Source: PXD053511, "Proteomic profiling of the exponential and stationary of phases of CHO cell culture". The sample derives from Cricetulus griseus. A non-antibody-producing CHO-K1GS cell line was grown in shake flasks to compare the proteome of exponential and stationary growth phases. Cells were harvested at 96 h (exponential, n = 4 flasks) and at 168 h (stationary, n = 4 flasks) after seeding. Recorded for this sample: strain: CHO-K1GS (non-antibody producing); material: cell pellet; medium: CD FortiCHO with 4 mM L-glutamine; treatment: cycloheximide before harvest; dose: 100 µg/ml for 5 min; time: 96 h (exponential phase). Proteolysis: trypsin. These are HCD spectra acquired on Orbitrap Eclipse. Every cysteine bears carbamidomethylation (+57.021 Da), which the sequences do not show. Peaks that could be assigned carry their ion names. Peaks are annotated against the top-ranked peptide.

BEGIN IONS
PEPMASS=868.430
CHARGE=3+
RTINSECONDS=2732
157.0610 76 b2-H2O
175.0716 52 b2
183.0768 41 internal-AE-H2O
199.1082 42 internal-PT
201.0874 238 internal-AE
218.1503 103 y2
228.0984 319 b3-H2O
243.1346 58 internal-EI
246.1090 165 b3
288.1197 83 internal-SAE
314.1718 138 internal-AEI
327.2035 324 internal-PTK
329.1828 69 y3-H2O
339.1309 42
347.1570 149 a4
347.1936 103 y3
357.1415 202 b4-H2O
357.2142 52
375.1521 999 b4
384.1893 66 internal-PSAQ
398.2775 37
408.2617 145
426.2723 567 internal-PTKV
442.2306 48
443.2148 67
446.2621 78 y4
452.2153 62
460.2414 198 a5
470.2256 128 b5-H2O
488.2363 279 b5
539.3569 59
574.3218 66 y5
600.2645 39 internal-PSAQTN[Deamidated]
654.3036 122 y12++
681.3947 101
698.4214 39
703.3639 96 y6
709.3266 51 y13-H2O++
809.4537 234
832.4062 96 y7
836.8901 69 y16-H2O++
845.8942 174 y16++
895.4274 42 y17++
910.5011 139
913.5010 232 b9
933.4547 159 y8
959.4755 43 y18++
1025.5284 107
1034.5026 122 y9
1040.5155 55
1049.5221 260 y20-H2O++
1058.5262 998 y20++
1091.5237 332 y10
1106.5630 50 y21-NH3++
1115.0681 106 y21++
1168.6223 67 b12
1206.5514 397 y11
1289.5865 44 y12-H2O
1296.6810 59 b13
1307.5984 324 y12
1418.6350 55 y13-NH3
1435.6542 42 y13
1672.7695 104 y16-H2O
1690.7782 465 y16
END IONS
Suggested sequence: SSAEIPTKVPSAQTN[Deamidated]GTTEEQVEAK, probability 99%
Elemental formula: C108H179N29O45
Calculated monoisotopic mass: 2602.2610 Da
Backbone bonds with an ion: 19 of 24
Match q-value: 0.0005
Species: Cricetulus griseus
Precursor neutral mass: 2602.268 Da
Stretches of unproven order: P6-T7, P10-A12, A24-K25